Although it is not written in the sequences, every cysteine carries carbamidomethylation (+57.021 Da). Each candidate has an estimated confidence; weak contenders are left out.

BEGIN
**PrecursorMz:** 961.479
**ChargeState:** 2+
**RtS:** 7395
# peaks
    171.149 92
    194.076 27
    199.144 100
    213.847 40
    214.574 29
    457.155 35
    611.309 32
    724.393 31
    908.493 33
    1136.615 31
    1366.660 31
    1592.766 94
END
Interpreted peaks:
y5: 611.309
y6 +I: 724.393
y8 +AI: 908.493
y10 +LD: 1136.615
y12 +DD: 1366.660
y14 +PE: 1592.766
b2 +VV: 199.144
a2: 171.149
int. PEDD: 457.155
Proposed peptides:
* VVMPEDDLDAIITEYAK [90%]
Modifications: none | Molecular formula: C85H136N18O30S | Calculated monoisotopic mass: 1920.9390 Da | Intensity explained: 83% | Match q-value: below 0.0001 | Order not shown by the fragments: P4-E5, L8-D9, A10-I11, T13-K17

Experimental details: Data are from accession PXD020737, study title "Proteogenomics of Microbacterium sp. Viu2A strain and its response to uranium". The sample was sourced from Microbacterium sp. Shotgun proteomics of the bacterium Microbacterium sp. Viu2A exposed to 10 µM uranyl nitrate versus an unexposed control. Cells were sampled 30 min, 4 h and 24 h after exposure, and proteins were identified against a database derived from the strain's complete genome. Sample conditions: strain: Viu2A. Proteins were digested with trypsin. The peptides were measured on Q Exactive HF.